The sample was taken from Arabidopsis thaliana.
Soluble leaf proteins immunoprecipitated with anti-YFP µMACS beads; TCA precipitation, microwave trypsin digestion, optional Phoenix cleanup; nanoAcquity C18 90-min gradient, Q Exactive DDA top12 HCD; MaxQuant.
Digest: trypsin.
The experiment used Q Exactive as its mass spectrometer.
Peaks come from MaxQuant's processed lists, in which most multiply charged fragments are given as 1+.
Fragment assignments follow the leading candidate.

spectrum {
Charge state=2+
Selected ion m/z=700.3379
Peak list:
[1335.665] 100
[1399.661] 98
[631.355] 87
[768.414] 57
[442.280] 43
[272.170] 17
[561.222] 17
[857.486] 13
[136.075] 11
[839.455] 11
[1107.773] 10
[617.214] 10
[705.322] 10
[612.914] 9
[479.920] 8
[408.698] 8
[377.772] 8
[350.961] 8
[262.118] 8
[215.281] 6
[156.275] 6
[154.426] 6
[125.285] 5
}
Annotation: 136.075 is Y immonium; 272.170 is y2; 561.222 is b4; 631.355 is y5; 705.322 is b6-CH4SO; 768.414 is y6; 839.455 is y7; 1399.661 is precursor
Ranked matches:
1. (ac)-M(ox)EELAHPYVPR - 0.90
Precursor mass error: +0.8 ppm
Matched intensity: 55%
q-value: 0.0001
Measured neutral mass: 1398.661 Da
Residues whose order the peaks leave open: M1-L4, P7-V9, P10-R11